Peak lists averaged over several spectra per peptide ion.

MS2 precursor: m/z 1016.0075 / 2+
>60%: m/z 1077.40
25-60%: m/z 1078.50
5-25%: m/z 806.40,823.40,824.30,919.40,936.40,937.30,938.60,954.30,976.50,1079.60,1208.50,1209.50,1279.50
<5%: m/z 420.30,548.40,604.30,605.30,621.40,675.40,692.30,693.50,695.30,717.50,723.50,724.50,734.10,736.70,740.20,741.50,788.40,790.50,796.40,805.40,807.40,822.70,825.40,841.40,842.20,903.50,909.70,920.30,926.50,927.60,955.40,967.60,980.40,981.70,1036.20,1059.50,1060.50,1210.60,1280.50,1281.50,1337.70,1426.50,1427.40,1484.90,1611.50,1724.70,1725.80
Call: ITINYFAMPPSTFGAIC[Carbamidomethyl]K
Reliability: 99%
Mods: carbamidomethylation on C17
Calculated monoisotopic mass: 2030.0005 Da
Explained intensity: 71%
Backbone bonds with an ion: 6 of 17
Protein match: Glucose-6-phosphate 1-dehydrogenase (zwf, P0AC53)
Protein positions: 112-129
Taxon: Escherichia coli
Peak annotations: 695.30: y6, 980.40: y9, 1077.40: y10, 1208.50: y11, 1279.50: y12, 1426.50: y13, 823.40: b7, 954.30: b8, 1059.50: y10-H2O, 805.40: b7-H2O, 806.40: b7-NH3, 936.40: b8-H2O, 807.40: b7-NH3 13C, 824.30: b7 13C, 955.40: b8 13C, 1078.50: y10 13C, 1209.50: y11 13C, 1280.50: y12 13C, 1427.40: y13 13C

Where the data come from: Source organism: Escherichia coli. Acquired with CID fragmentation. MS2 resolution: low (0.5 m/z tolerance).